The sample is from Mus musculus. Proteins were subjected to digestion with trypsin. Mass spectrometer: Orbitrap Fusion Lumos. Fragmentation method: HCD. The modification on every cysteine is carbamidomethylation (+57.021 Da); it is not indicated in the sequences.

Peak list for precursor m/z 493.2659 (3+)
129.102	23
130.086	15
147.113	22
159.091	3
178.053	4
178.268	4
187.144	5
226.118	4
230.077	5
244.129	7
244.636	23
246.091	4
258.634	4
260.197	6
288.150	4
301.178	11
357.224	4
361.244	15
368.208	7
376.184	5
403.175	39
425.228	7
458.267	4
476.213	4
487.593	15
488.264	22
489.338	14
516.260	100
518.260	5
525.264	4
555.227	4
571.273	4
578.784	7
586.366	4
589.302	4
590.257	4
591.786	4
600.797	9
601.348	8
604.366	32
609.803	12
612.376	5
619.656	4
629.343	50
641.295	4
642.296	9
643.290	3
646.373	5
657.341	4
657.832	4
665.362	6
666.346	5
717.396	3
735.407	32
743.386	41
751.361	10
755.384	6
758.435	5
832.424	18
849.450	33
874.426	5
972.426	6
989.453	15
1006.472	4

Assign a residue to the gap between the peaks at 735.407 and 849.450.
Gap 114.043: asparagine (N), residue mass 114.043.

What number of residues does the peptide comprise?
12 residues long.

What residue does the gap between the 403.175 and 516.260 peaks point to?
gap=113.085; residue=leucine or isoleucine (L/I); residue mass=113.084

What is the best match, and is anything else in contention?
MRDILNMDKTLK
Reliability: confident
Alternatives: n/a

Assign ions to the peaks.
129.102  y1-H2O
130.086  y1-NH3
147.113  y1
244.129  internal DK
246.091  internal NM
258.634  b4(2+)
260.197  y2
288.150  b2
361.244  y3
368.208  y6(2+)
403.175  b3
425.228  y7(2+)
487.593  parent-NH3(3+)
488.264  a4
489.338  y4
516.260  b4
600.797  b10-H2O(2+)
601.348  a5
604.366  y5
609.803  b10(2+)
629.343  b5
657.341  b11-H2O(2+)
657.832  b11-NH3(2+)
665.362  y11-NH3(2+)
666.346  b11(2+)
717.396  y6-H2O
735.407  y6
743.386  b6
832.424  y7-NH3
849.450  y7
874.426  b7
972.426  b8-NH3
989.453  b8

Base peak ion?
The peak at m/z 516.260 comes from b4, that is, the first 4 residues (MRDI), charge 1+.